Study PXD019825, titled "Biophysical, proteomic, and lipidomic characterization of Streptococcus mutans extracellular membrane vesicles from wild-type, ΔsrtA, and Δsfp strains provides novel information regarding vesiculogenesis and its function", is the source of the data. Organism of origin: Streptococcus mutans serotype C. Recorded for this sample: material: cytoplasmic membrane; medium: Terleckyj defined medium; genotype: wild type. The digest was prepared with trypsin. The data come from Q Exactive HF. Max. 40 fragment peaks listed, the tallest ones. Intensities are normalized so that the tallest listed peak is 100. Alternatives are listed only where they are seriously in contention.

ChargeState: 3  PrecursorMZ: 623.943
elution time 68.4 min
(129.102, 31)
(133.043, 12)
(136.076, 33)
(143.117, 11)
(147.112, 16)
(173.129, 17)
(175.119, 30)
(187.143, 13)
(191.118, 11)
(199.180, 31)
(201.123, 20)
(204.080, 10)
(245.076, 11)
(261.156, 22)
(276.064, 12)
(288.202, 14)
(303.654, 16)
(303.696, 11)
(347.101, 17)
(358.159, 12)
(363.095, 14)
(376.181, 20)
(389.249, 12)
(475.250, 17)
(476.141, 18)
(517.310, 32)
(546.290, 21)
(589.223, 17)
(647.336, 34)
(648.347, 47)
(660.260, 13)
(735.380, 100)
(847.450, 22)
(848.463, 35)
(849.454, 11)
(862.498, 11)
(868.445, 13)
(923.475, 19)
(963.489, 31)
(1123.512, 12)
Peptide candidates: {"C(+57.02)ADELASC(+57.02)DLSMQTIR": "firm"}
Mods: carbamidomethylation on C1 and carbamidomethylation on C8; Chemical formula: C73H124N22O29S3; Theoretical neutral mass: 1868.8067 Da; Matched intensity: 57%; Bond coverage: 13 of 15; From protein: GTP pyrophosphokinase family protein (IGS65_003565, A0AAX1K446); Order not fixed by the main ion series: C1-D3
Peaks accounted for:
735.38 → y(6)+
648.35 → y(5)+
848.46 → y(7)+
517.31 → y(4)+
963.49 → y(8)+
175.12 → y(1)+
201.12 → internal-LS
476.14 → b(4)+
173.13 → internal-LS-CO
347.10 → b(3)+
589.22 → b(5)+
363.10 → internal-SC(+57.02)D
288.20 → y(2)+
660.26 → b(6)+
276.06 → internal-C(+57.02)D
133.04 → a(1)+
389.25 → y(3)+
1123.51 → y(9)+
358.16 → internal-DEL
245.08 → internal-DE
204.08 → a(2)+
Likely also present: LITVHMGNGVSLTAVDGGK, charge 3, m/z 623.67; its peaks: y(1)+ 147.11, y(3)+ 261.16, y(4)+ 376.18, y(5)+ 475.25, y(6)+ 546.29, y(7)+ 647.34, y(9)+ 847.45, b(9)+ 923.48